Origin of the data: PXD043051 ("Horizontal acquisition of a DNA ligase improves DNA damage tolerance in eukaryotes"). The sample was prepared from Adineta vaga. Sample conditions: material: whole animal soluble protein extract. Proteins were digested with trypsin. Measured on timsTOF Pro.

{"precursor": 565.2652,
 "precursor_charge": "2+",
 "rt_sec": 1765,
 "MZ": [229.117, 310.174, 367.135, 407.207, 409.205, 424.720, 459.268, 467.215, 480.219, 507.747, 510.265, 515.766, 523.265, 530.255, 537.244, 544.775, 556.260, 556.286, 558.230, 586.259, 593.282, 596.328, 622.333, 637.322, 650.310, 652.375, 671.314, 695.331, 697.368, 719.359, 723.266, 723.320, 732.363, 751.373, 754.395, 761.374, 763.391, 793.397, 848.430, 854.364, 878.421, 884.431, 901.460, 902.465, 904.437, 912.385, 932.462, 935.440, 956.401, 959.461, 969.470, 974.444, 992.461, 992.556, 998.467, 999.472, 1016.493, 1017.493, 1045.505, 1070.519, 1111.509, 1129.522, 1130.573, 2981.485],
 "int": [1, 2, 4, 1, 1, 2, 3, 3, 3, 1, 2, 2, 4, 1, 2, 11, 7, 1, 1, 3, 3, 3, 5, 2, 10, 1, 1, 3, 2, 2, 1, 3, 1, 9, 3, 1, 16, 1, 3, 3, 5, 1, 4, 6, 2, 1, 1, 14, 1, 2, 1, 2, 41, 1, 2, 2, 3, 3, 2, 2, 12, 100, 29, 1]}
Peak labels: y3 at 407.207, y4 at 593.282, y5 at 650.310, y6 at 763.391, y7 at 878.421, y8 at 935.440, y9 at 992.461, b4 at 367.135, b5 at 480.219, b6 at 537.244, b7 at 723.320, b8 at 854.364, y9-18 at 974.444, prec-18^2+ at 556.260, prec at 1129.522
Best match: HGGDLGWMTR, probability 0.99
Modifications: none
Molecular formula: C48H72N16O14S
Calculated mass: 1128.5135 Da
Precursor mass error: +2.1 ppm
Intensity explained: 58%
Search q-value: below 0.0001
Likely co-fragmented peptide: IDFGTHINGR (2+, m/z 565.29): b2 at 229.117, y4 at 459.268, y5 at 596.328, b6 at 671.314, y6 at 697.368, y7 at 754.395, y8 at 901.460, y9 at 1016.493